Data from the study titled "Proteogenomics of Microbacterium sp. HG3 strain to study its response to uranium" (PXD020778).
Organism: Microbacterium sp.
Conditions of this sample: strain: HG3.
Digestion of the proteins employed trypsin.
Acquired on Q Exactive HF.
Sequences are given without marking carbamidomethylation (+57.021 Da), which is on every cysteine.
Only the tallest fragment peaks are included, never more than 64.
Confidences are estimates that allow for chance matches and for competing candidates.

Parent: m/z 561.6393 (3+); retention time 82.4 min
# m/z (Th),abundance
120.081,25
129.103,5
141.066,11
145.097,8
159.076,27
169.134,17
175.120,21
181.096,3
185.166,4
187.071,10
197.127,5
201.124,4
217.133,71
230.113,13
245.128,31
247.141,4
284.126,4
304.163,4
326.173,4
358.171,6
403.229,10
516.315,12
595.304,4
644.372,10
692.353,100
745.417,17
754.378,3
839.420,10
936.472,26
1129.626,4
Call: TGAQPVEAALTQIVER
Conf.: 99%
PTMs: none
Calculated mass: 1681.8999 Da
Explained intensity: 30%
Cleavages seen: 11 of 15
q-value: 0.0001
Fragment matches: b2 at 159.076 | y1 at 175.120 | y6 at 745.417 | b3 at 230.113 | y4 at 516.315 | b2-H2O at 141.066 | y3 at 403.229 | y5 at 644.372 | b4 at 358.171 | y2 at 304.163 | y10 at 1129.626 | internal PVE at 326.173 | b8 at 754.378